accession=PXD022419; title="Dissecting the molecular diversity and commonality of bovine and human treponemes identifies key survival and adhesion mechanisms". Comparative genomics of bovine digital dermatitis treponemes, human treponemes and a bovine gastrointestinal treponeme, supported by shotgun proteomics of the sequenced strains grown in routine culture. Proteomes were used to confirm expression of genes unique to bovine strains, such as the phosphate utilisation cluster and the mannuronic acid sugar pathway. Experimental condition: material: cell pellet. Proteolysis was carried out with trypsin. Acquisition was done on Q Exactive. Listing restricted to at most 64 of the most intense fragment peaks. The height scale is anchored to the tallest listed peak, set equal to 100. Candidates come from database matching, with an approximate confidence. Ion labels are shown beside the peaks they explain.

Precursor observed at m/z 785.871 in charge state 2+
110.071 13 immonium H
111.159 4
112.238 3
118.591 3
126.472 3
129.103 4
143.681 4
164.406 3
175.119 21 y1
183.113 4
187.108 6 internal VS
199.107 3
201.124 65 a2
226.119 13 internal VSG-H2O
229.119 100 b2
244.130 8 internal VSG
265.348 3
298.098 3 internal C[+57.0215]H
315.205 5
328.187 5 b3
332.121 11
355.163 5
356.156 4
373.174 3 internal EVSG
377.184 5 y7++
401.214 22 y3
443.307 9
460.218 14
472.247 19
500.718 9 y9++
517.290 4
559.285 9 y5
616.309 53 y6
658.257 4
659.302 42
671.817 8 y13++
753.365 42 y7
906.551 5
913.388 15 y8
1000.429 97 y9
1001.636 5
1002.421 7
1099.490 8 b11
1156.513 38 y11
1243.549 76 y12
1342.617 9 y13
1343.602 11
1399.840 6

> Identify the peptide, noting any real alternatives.
1) VEVSGVSC[+57.0215]HGSAPER 99%

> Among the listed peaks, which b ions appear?
b2, b3 and b11.

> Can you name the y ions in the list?
y1, y3, y5, y6, y7, y8, y9, y11, y12 and y13.